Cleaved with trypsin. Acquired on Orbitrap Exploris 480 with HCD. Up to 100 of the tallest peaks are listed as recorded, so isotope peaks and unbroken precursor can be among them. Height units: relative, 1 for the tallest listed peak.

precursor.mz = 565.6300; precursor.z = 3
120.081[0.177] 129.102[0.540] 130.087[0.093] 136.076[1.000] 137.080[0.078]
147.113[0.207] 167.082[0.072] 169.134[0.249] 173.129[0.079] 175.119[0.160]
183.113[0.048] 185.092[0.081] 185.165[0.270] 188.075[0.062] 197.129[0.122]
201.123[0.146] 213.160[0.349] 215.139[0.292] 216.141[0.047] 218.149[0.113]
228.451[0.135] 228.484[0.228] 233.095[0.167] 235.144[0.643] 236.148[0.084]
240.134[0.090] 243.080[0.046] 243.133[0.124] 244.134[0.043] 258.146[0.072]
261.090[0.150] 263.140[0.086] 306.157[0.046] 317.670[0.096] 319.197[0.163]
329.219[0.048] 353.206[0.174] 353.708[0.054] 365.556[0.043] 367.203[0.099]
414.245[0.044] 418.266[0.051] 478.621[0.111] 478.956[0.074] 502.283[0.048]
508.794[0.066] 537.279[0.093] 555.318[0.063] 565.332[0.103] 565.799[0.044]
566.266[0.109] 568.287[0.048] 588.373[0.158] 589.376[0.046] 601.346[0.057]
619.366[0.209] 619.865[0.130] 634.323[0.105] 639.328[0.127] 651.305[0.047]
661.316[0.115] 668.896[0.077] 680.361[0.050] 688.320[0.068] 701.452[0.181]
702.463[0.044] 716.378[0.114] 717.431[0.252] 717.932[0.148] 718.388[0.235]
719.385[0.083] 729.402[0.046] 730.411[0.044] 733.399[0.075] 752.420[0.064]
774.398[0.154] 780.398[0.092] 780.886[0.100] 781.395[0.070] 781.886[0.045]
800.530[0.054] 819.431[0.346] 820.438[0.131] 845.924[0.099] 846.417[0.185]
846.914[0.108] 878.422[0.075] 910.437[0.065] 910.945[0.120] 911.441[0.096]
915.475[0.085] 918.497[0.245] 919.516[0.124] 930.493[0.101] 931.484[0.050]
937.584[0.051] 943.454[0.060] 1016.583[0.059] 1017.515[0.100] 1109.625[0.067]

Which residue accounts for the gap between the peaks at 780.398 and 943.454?
A gap of 163.056 fits tyrosine (Y), residue mass 163.063.

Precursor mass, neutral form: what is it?
Take the m/z, subtract 1.00728, multiply what remains by 3, and you get 1693.868 Da.

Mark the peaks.
175.119 y1 +R, 568.287 y4 +QHQ, 639.328 y5 +A, 752.420 y6 +L, 915.475 y7 +Y, 780.398 b7, 943.454 b8 +Y, 183.113 b2-NH3, 120.081 Imm-F, 136.076 Imm-Y, 137.080 Imm-Y isotope, 781.395 b7 isotope

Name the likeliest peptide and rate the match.
1) KAFSQFAYLAQHQR (confidence 0.99)
Likely also present: YVPVKGDHVIGIVTAK (3+), giving 147.113 y1, 218.149 y2, 263.140 b2, 319.197 y3, 418.266 y4, 701.452 y7, 937.584 y9, 1109.625 y11